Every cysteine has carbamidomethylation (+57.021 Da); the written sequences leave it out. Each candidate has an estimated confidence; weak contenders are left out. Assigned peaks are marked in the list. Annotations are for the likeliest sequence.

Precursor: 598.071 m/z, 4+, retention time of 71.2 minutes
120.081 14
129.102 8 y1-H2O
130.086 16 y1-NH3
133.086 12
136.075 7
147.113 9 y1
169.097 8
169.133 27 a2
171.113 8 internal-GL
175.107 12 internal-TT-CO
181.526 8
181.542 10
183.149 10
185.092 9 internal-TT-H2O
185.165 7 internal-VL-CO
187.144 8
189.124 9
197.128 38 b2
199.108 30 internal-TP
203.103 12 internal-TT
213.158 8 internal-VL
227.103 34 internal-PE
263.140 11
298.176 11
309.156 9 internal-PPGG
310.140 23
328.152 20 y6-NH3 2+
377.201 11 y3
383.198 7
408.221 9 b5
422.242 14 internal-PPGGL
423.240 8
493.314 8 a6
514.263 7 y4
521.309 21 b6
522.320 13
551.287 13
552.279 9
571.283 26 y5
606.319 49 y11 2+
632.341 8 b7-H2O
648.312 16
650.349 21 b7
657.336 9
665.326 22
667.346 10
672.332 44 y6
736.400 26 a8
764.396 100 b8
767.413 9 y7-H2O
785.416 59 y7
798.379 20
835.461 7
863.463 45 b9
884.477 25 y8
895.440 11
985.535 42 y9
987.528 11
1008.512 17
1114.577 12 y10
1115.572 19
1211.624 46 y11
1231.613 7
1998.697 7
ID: VPPGGLENVLTTPETVLTGHTEK (very strong)
Mods: none
Molecular formula: C105H173N27O36
Monoisotopic mass: 2388.2537 Da
Protein's organism: Mus musculus

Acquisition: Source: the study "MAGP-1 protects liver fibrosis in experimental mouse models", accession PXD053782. Organism of origin: Mus musculus. The sample: material: liver extracellular matrix scaffold; genotype: wild type (Mfap2+/+ littermate); treatment: carbon tetrachloride (CCl4) injection; time: 8 weeks of CCl4; extract: decellularized insoluble matrix, in-solution digest. Protease used: trypsin. Tandem mass spectra were obtained on LTQ Orbitrap Elite by means of HCD fragmentation.